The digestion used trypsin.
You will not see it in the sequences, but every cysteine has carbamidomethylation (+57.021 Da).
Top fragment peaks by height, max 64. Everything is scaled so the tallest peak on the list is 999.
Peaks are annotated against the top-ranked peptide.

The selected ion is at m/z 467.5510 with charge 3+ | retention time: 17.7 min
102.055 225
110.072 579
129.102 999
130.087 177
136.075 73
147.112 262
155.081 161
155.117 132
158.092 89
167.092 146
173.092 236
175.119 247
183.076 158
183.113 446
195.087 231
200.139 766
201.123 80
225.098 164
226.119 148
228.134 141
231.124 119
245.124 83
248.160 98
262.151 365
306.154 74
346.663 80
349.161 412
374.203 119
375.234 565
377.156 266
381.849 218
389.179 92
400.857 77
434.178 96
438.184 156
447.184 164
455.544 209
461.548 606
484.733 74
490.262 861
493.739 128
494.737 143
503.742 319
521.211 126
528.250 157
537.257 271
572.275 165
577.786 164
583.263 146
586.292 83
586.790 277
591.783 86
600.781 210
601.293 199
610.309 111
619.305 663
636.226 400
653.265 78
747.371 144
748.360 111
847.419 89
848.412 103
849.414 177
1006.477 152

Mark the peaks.
y4 at 490.262, y5 at 619.305, precursor-H2O 3+ at 461.548, imm H at 110.072, y3 at 375.234, IS-H2O internal at 183.113, y2 at 262.151, y9 2+ at 503.742, b4-H2O at 377.156, y1 at 175.119, a2 at 173.092, GH internal at 195.087, a1 at 102.055, y10 3+ at 381.849, y11 2+ at 600.781, y5-H2O at 601.293, y10 2+ at 572.275, b2-H2O at 183.076, y9 at 1006.477, GH-CO internal at 167.092, y9-H2O 2+ at 494.737, b6-H2O at 521.211, y6 2+ at 374.203, b5-H2O at 434.178, y1-NH3 at 158.092, y11-H2O 2+ at 591.783, y2-NH3 at 245.124, IS internal at 201.123, y11 3+ at 400.857

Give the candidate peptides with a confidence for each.
EAGHGSDKEDISR [0.99]